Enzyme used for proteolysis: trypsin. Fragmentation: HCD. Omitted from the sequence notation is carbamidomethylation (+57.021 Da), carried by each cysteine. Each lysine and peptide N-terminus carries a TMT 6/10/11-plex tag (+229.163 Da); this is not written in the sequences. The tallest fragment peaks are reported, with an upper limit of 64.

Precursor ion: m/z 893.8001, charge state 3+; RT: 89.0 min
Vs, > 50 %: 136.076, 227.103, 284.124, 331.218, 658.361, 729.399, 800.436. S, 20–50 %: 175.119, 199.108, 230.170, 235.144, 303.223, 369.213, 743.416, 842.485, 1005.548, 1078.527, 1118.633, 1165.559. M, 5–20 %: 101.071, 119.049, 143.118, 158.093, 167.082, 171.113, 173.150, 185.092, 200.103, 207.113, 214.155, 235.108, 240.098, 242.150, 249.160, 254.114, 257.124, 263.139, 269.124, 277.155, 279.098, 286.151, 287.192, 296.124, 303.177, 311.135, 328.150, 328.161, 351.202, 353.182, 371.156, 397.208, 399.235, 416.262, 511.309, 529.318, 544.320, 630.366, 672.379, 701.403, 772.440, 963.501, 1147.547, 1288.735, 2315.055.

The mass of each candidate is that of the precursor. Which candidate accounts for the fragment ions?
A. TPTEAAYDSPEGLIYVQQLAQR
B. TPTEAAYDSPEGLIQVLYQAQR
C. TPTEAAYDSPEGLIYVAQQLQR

C = TPTEAAYDSPEGLIYVAQQLQR. Matched b and y ions stand at 15 for A, 13 for B and 18 for C.

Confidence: 0.99
Assignments: 101.071 immonium Q, 136.076 immonium Y, 143.118 internal-GL-CO, 158.093 y1-NH3, 167.082 internal-SP-H2O, 171.113 internal-GL, 175.119 y1, 185.092 internal-SP, 199.108 internal-PT, 200.103 internal-AQ, 207.113 internal-AY-CO, 214.155 internal-QL-CO, 227.103 internal-PE, 230.170 cleaved tag, 235.108 internal-AY, 235.144 internal-YV-CO, 242.150 internal-QL, 249.160 internal-IY-CO, 257.124 internal-QQ, 263.139 internal-YV, 277.155 internal-IY, 279.098 internal-YD, 284.124 internal-PEG, 286.151 y2-NH3, 303.177 y2, 303.223 a1, 328.150 internal-PTE, 328.161 internal-AQQ, 331.218 b1, 371.156 internal-SPEG, 397.208 internal-PEGL, 399.235 y3-NH3, 416.262 y3, 511.309 b3-H2O, 529.318 b3, 544.320 y4, 630.366 a4, 658.361 b4, 672.379 y5, 701.403 a5, 729.399 b5, 743.416 y6, 772.440 a6, 800.436 b6, 842.485 y7, 963.501 b7, 1005.548 y8, 1078.527 b8, 1118.633 y9, 1147.547 b9-H2O, 1165.559 b9, 1288.735 y11